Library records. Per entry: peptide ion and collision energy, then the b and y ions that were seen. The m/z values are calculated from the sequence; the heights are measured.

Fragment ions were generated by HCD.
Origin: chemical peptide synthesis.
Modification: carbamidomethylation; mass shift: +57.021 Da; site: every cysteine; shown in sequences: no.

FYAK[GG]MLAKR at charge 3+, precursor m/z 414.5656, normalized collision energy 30
mz 175.119 intensity 29 y1
mz 303.214 intensity 12 y2
mz 309.691 intensity 2 y5^2+
mz 311.139 intensity 10 b2
mz 374.251 intensity 36 y3
mz 382.176 intensity 1 b3
mz 430.760 intensity 42 y6^2+
mz 466.279 intensity 100 y7^2+
mz 487.335 intensity 40 y4
mz 547.811 intensity 52 y8^2+
mz 618.376 intensity 95 y5
mz 755.354 intensity 1 b5
mz 860.513 intensity 14 y6
mz 931.551 intensity 7 y7

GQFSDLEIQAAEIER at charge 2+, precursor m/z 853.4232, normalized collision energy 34
mz 175.119 intensity 29 y1
mz 186.087 intensity 100 b2
mz 304.162 intensity 12 y2
mz 333.156 intensity 16 b3
mz 417.246 intensity 21 y3
mz 420.188 intensity 3 b4
mz 535.215 intensity 3 b5
mz 546.288 intensity 15 y4
mz 617.325 intensity 22 y5
mz 648.299 intensity 3 b6
mz 688.362 intensity 35 y6
mz 777.341 intensity 3 b7
mz 816.421 intensity 48 y7
mz 929.505 intensity 49 y8
mz 1058.548 intensity 45 y9
mz 1171.632 intensity 24 y10
mz 1286.659 intensity 20 y11
mz 1373.691 intensity 31 y12
mz 1520.759 intensity 15 y13

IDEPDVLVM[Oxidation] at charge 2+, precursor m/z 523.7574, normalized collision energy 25
mz 166.053 intensity 100 y1
mz 229.118 intensity 11 b2
mz 265.122 intensity 40 y2
mz 358.161 intensity 5 b3
mz 378.206 intensity 17 y3
mz 669.309 intensity 30 b6
mz 689.354 intensity 11 y6
mz 782.393 intensity 18 b7
mz 818.396 intensity 4 y7
mz 881.461 intensity 13 b8